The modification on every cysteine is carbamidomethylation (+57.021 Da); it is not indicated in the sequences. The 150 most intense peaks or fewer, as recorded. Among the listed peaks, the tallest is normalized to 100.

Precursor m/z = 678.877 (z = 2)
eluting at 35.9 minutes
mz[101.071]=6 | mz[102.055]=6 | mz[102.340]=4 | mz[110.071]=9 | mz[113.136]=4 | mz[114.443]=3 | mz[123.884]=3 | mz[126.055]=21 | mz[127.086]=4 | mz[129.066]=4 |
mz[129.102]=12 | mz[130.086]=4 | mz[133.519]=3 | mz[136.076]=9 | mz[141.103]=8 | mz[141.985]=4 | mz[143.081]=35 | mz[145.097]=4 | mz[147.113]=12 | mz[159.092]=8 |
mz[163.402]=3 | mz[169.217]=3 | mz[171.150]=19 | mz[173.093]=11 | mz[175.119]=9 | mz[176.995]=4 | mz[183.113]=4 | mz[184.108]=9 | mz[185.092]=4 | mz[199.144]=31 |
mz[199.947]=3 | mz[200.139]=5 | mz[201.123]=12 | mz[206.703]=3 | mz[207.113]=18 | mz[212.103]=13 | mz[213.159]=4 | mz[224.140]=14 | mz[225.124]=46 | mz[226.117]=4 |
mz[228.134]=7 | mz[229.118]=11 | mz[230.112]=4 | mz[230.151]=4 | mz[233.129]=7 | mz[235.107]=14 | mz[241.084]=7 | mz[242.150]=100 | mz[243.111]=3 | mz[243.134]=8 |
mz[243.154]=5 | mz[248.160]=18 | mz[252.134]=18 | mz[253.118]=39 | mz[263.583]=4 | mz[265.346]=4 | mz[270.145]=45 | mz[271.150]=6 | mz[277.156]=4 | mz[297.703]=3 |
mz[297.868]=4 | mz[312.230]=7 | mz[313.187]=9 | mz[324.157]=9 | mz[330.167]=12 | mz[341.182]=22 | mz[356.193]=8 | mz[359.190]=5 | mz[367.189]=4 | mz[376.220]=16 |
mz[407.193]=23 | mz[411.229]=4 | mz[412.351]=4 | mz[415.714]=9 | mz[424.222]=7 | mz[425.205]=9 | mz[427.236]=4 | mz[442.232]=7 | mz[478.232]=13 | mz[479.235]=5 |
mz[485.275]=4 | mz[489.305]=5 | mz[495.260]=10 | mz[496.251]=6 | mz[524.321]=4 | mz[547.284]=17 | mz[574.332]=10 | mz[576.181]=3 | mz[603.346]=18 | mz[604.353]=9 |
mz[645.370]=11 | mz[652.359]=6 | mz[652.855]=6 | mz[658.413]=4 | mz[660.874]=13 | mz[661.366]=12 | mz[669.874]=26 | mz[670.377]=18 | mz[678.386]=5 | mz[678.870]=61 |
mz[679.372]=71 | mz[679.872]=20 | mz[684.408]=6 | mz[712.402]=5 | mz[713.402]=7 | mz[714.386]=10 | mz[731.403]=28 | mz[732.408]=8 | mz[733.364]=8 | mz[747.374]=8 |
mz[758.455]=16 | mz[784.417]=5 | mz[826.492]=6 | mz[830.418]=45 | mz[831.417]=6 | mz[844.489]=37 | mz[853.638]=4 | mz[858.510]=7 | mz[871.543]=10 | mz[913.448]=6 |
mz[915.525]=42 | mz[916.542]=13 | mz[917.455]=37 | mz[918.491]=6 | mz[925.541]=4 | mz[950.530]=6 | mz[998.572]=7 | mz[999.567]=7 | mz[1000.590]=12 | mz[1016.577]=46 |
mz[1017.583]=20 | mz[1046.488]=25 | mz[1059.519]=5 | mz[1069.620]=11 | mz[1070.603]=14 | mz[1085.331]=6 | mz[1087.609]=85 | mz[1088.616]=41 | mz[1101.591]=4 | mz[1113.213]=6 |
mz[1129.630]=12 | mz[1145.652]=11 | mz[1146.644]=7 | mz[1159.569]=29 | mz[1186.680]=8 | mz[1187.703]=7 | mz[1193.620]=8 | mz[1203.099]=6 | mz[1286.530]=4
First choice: [Acetyl]-QVATALQNLQTK
P(correct): 0.99
Other possibilities: none found
Modifications: acetylation on the N-terminus | Monoisotopic mass: 1355.7409 Da | Cleavages seen: 11 of 11 | Protein's organism: Homo sapiens | Order not fixed by the main ion series: none
Peak labels: immonium Q (101.07); y(1)-H2O (129.10); y(1)-NH3 (130.09); a(1) (143.08); int AT-CO (145.10); y(1) (147.11); int AT (173.09); int NL-CO (200.14); int QT-H2O (212.10); int NL (228.13); int QT (230.11); y(2)-H2O (230.15); a(2) (242.15); int QN (243.11); a(2)+i (243.15); y(2) (248.16); b(2)-H2O (252.13); b(2)-NH3 (253.12); b(2) (270.15); b(2)+i (271.15); a(3) (313.19); b(3)-NH3 (324.16); b(3) (341.18); int LQN (356.19); y(3)-NH3 (359.19); y(3) (376.22); b(4)-H2O (424.22); b(4)-NH3 (425.21); b(4) (442.23); y(4) (489.31); b(5)-H2O (495.26); y(5) (603.35); y(5)+i (604.35); p-H2O^2 (669.87); p-H2O^2+i (670.38); y(6)-H2O (713.40); y(6)-NH3 (714.39); y(6) (731.40); y(6)+i (732.41); y(7) (844.49); y(8) (915.53); y(9)-H2O (998.57); y(9)-H2O+i (999.57); y(9) (1016.58); y(9)+i (1017.58); y(10) (1087.61); y(10)+i (1088.62); y(11) (1186.68); b(11)-NH3 (1193.62)

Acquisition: Origin (species): Homo sapiens. Protein cleavage by trypsin. Precursors were fragmented using HCD.